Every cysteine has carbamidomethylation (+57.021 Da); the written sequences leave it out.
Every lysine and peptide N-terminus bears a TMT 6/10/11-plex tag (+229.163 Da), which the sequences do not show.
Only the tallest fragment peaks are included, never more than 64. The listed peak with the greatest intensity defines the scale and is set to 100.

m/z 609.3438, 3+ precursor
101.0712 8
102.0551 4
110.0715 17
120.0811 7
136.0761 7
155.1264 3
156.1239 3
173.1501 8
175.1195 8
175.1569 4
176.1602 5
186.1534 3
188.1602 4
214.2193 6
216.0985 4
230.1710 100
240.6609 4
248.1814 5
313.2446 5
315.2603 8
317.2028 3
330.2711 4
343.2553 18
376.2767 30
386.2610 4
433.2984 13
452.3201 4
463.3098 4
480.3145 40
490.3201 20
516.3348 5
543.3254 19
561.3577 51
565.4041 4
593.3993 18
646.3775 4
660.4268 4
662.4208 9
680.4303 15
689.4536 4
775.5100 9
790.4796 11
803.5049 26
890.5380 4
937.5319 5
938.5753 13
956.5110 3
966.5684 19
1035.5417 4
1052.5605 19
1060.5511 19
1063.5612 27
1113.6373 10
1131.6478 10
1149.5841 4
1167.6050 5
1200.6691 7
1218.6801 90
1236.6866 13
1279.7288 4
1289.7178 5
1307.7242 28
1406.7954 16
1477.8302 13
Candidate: IHISQEDNVANK (99%)
Calculated mass: 1825.0100 Da
Mass error: -0.2 ppm
Matched intensity: 47%
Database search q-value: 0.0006
Protein match: Bromodomain adjacent to zinc finger domain protein 1A (BAZ1A, Q9NRL2)
Protein positions: 283-294
Protein's organism: Homo sapiens
Labelled peaks: 376.28 (y_1 +K); 490.32 (y_2 +N); 561.36 (y_3 +A); 660.43 (y_4 +V); 343.26 (b_1 +I); 480.31 (b_2 +H); 240.66 (b_2++); 593.40 (b_3 +I); 680.43 (b_4 +S); 937.53 (b_6 +QE); 1052.56 (b_7 +D); 662.42 (b_4-H2O); 790.48 (b_5-H2O); 1035.54 (b_7-NH3); 1149.58 (b_8-NH3); 315.26 (a_1); 452.32 (a_2); 565.40 (a_3); 101.07 (Q immonium); 102.06 (E immonium); 110.07 (H immonium); 230.17 (cleaved tag)

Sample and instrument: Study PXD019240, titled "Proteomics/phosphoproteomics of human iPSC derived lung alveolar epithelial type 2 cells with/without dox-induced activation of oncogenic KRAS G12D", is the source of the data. organism=Homo sapiens. Recorded for this sample: strain: iPSC line with NKX2-1 GFP and SFTPC tdTomato reporters; material: iPSC-derived alveolar epithelial type 2 cells; genotype: doxycycline-inducible KRAS G12D in AAVS1; extract: whole proteome; tmt mix: doxycycline vs vehicle. The digest was prepared with trypsin. The measurements were made on Q Exactive HF-X. Fragment m/z values are singly charged equivalents where a charge could be assigned, and as recorded otherwise.